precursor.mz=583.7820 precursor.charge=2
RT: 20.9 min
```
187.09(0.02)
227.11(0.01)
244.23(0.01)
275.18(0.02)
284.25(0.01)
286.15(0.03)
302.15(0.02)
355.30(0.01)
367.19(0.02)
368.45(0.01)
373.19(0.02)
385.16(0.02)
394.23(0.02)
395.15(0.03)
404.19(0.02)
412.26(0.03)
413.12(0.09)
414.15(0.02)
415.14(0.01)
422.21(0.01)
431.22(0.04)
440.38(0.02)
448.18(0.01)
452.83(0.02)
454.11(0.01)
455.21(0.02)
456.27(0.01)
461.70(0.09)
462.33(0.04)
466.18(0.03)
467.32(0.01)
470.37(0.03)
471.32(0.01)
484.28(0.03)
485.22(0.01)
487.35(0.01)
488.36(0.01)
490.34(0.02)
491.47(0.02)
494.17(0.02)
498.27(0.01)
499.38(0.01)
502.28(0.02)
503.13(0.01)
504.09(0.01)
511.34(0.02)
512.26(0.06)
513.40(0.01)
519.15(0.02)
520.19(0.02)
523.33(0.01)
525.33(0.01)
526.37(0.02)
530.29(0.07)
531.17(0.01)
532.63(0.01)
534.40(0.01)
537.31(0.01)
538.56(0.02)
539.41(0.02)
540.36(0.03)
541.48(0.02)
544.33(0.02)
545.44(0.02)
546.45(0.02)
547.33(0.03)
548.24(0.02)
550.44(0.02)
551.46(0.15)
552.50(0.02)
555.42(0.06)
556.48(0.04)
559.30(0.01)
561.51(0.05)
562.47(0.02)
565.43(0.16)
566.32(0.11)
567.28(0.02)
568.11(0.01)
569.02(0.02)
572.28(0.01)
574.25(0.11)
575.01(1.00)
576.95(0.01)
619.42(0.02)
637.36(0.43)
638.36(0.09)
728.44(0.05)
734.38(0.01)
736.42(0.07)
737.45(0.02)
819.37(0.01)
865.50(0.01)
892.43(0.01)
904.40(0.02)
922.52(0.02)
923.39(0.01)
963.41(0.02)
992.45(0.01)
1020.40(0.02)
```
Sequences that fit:
#1 EDGEVPQHAGK (99%)
Mods: none
Calculated mass: 1165.5364 Da
Error: +11.2 ppm
Backbone bonds with an ion: 5 of 10
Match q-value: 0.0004
Measured neutral mass: 1165.549 Da
Peak identities: y2-NH3 = 187.09, y4 = 412.26, b4-H2O = 413.12, b4-H2O M+1 = 414.15, b4 = 431.22, y9^2+ = 461.70, b5-H2O = 512.26, b5-H2O M+1 = 513.40, b5 = 530.29, b5 M+1 = 531.17, y5 = 540.36, parent-H2O^2+ = 575.01, y6-H2O = 619.42, y6 = 637.36, y6 M+1 = 638.36, y7 = 736.42, y9 = 922.52, y9 M+1 = 923.39

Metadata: Sample details: run type: standard; material: synthetic tryptic peptide pool. Tandem mass spectra were obtained on Orbitrap Fusion ETD by means of CID fragmentation. MS2 resolution: low (0.5 m/z tolerance). Origin: chemical peptide synthesis.